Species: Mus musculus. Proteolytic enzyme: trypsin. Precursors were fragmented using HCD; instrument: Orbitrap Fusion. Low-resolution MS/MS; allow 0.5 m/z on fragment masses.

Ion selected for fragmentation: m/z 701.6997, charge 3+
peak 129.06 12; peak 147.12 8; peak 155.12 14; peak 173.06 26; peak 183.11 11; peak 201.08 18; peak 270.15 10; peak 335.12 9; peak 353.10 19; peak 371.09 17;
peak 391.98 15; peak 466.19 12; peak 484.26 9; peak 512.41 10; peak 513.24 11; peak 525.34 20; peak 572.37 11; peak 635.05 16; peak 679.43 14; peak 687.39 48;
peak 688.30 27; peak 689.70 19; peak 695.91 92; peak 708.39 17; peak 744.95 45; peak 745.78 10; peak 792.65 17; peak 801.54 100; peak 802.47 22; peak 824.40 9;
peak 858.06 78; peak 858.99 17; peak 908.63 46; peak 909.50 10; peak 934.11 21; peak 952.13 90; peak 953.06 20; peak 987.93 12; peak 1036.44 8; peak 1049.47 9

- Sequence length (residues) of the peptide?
  The peptide is 19 residues long.

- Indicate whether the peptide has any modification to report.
  None.

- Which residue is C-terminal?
  K = lysine.

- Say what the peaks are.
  [(147.12, "y1+"), (173.06, "a2+"), (201.08, "b2+"), (371.09, "b4-H2O+"), (391.98, "y4+"), (525.34, "y9++"), (572.37, "y15+++"), (635.05, "y17+++"), (687.39, "y12++"), (695.91, "parent-H2O+++"), (744.95, "y13++"), (801.54, "y14++"), (824.40, "y7+"), (858.06, "y15++"), (908.63, "y16++"), (952.13, "y17++ or y8+"), (987.93, "y18++"), (1036.44, "b10-H2O+"), (1049.47, "y9+")]

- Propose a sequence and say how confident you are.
  EASTLIDRPAPQFERASSK (0.99)